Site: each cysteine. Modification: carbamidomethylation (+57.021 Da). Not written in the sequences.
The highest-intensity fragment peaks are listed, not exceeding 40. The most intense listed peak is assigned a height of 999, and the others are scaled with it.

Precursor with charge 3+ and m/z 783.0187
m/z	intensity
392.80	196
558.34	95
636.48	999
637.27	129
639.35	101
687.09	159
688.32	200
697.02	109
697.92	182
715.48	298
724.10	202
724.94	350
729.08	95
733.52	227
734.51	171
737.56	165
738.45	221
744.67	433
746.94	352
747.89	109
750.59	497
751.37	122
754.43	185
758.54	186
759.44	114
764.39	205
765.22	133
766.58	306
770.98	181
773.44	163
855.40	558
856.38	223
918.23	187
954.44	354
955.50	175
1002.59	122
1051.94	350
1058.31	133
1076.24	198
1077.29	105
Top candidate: GDVM(ox)S(ph)TACGTPGYVAPEVLAQK
Assignment confidence: low
Other candidates: GDVM(ox)ST(ph)ACGTPGYVAPEVLAQK, very low
Source protein: Calcium/calmodulin-dependent protein kinase type 1D (Camk1d, Q8BW96) | Position in protein: 175-196 | Protein's organism: Mus musculus | Observed mass: 2346.034 Da
Fragment annotation (top candidate): 558.34 = y5+, 392.80 = y7++, 855.40 = y8+, 954.44 = y9+, 636.48 = y12++, 715.48 = y14++, 687.09 = b6+, 918.23 = b8+, 1076.24 = b10+, 746.94 = b14++, 1058.31 = b10-H2O+, 688.32 = b13-H2O++, 697.92 = b14-H3PO4++, 733.52 = b15-H3PO4++, 773.44 = b15-H2O++, 1051.94 = b21-H3PO4++, 750.59 = parent-H3PO4+++, 856.38 = y8+ 13C, 955.50 = y9+ 13C, 1077.29 = b10+ 13C

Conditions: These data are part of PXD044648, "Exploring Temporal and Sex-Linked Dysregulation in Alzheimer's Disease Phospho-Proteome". Source species: Mus musculus. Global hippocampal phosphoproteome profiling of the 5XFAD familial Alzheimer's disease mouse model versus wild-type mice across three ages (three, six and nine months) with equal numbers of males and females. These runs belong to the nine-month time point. Sample details: material: hippocampus; time: 9 months of age; extract: TiO2-enriched phosphopeptides. Digestion of the proteins employed trypsin. Peptides were fragmented with CID and the spectra were recorded on LTQ Orbitrap Elite. Fragment m/z values are accurate only to about 0.5.